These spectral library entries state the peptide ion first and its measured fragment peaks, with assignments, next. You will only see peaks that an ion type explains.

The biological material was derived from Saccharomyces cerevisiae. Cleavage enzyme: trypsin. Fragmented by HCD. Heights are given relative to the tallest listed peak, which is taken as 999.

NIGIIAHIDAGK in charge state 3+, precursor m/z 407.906
• 110.072 : 314 [immonium H]
• 129.103 : 468 [y1-H2O]
• 130.087 : 144 [y1-NH3]
• 147.114 : 296 [y1]
• 200.141 : 999 [a2]
• 228.136 : 150 [b2]
• 275.175 : 226 [y3]
• 284.199 : 150 [internal IGI]
• 320.677 : 162 [y6++]
• 322.190 : 189 [internal IAH]
• 390.198 : 160 [y4]
• 412.736 : 247 [y8++]
• 503.285 : 325 [y5]
• 640.348 : 189 [y6]
• 711.383 : 248 [y7]
• 824.472 : 129 [y8]
Posterior probability: 0.99

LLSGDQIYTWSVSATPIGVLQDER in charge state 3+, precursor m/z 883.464
• 136.076 : 67 [immonium Y]
• 159.093 : 211 [immonium W]
• 175.119 : 114 [y1]
• 183.150 : 178 [internal PI-CO]
• 199.181 : 225 [a2]
• 211.146 : 76 [internal PI]
• 227.177 : 139 [b2]
• 304.163 : 222 [y2]
• 513.784 : 138 [y9++]
• 614.319 : 93 [b6]
• 660.333 : 158 [y5]
• 727.403 : 134 [b7]
• 759.401 : 77 [y6]
• 816.424 : 383 [y7]
• 929.511 : 134 [y8]
• 991.509 : 80 [b9]
• 1026.563 : 999 [y9]
• 1127.607 : 209 [y10]
• 1198.638 : 91 [y11]
• 1267.673 : 73 [y12-H2O]
• 1285.678 : 134 [y12]
Posterior probability: 0.99